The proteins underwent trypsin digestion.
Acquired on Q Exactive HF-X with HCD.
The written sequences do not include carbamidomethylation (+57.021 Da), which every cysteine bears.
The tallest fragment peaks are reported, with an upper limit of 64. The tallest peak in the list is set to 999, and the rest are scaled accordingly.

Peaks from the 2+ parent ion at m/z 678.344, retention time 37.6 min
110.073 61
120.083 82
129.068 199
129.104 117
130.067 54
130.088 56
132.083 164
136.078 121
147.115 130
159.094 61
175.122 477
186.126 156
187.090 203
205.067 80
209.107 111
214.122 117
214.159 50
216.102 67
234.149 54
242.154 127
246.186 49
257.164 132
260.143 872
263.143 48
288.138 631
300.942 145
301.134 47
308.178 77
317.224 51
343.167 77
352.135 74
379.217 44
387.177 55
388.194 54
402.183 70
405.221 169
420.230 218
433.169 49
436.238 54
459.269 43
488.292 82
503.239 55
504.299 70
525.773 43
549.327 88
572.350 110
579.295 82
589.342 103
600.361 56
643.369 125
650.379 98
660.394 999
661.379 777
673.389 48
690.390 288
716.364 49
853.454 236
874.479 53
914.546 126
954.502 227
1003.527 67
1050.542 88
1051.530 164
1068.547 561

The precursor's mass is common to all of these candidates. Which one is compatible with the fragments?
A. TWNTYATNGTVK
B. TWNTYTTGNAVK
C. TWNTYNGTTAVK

B, that is, TWNTYTTGNAVK.

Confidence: 99%
Peak assignments:
- 260.14: a2
- 288.14: b2
- 1068.55: y10
- 690.39: y7
- 853.45: y8
- 954.50: y9
- 1051.53: y10-NH3
- 147.12: y1
- 136.08: imm(Y)
- 129.10: y1-H2O
- 589.34: y6
- 1050.54: y10-H2O
- 488.29: y5
- 402.18: b3
- 159.09: imm(W)
- 130.09: y1-NH3
- 317.22: y3
- 246.19: y2
- 525.77: y10-H2O 2+